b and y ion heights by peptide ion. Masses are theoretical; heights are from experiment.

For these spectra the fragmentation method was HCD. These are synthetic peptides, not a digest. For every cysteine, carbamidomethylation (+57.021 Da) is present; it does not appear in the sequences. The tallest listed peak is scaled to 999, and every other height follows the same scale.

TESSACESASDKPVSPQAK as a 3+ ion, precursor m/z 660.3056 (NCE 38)
147.113	229	y1
218.150	300	y2
231.098	943	b2
443.261	603	y4
530.293	402	y5
672.344	199	y13 2+
726.414	999	y7
752.359	228	y14 2+
787.878	259	y15 2+
831.394	176	y16 2+
854.509	230	y8
1056.568	241	y10
1214.638	226	y12

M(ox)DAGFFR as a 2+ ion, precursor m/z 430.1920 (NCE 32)
175.119	310	y1
263.070	258	b2
322.187	438	y2
334.107	115	b3
469.256	213	y3
526.277	999	y4
597.314	723	y5
712.341	401	y6

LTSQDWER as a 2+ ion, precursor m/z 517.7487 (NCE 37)
175.119	313	y1
215.139	180	b2
304.162	89	y2
367.167	8	y5 2+
410.683	6	y6 2+
490.241	599	y3
545.257	4	b5
605.268	371	y4
733.326	186	y5
820.358	999	y6
860.378	5	b7
921.406	463	y7

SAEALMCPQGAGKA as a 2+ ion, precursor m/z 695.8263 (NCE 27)
159.076	266	b2
218.150	32	y2
275.171	210	y3
288.119	359	b3
346.208	54	y4
359.156	500	b4
394.690	14	y8 2+
403.230	207	y5
460.210	27	y9 2+
472.240	318	b5
516.752	38	y10 2+
531.289	16	y6
552.270	24	y11 2+
603.281	122	b6
616.792	52	y12 2+
628.341	673	y7
763.311	96	b7
788.372	711	y8
919.412	999	y9
988.423	18	b9
1032.496	427	y10
1045.444	14	b10
1103.534	284	y11
1116.481	35	b11
1173.503	7	b12
1232.576	61	y12